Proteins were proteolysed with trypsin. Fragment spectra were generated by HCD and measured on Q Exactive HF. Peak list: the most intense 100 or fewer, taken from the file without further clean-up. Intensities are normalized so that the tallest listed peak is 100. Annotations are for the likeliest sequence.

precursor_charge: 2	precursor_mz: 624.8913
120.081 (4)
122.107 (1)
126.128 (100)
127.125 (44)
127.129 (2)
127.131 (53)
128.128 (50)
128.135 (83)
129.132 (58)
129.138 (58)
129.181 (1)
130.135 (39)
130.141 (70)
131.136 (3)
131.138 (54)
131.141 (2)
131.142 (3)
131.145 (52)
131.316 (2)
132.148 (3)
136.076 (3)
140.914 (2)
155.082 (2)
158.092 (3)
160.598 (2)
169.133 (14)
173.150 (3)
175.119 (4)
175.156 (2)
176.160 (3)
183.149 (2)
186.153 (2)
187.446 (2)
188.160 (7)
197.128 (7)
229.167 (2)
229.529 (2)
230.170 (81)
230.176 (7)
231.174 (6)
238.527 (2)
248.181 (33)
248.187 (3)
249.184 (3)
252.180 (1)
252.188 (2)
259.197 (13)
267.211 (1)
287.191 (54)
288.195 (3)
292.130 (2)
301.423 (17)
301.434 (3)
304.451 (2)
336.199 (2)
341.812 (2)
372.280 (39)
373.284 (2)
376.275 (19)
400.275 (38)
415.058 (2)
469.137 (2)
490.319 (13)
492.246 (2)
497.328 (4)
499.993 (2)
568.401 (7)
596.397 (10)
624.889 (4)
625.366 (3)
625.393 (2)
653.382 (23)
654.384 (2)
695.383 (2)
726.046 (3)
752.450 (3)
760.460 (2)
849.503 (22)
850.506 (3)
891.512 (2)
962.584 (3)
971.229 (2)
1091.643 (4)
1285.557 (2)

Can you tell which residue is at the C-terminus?
K, lysine.

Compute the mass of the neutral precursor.
First m/z − 1.00728, then × 2: 1247.768 Da.

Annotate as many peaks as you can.
mz,ion
126.128,reporter ion
127.125,reporter ion
127.129,reporter ion
127.131,reporter ion
128.128,reporter ion
128.135,reporter ion
129.132,reporter ion
129.138,reporter ion
130.135,reporter ion
130.141,reporter ion
131.136,reporter ion
131.138,reporter ion
131.141,reporter ion
131.142,reporter ion
131.145,reporter ion
132.148,reporter ion M+1
136.076,imm. Y
169.133,PV-CO internal
197.128,PV internal
230.170,tag ion
231.174,tag ion M+1
259.197,a1+
287.191,b1+
288.195,b1+ M+1
372.280,a2+
373.284,a2+ M+1
376.275,y1+
400.275,b2+
490.319,y2+
497.328,b3+
568.401,a4+
596.397,b4+
624.889,p++
625.393,p++ M+1
653.382,y3+
654.384,y3+ M+1
752.450,y4+
849.503,y5+
850.506,y5+ M+1
962.584,y6+

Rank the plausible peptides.
(tmt)-GLPVYNK(tmt)
Probability correct: 99%

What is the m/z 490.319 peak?
The ion observed at m/z 490.319 is y2+. It represents the last 2 residues (NK), charge 1+.

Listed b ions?
b1, b2, b3 and b4.

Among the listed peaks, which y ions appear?
y1, y2, y3, y4, y5 and y6.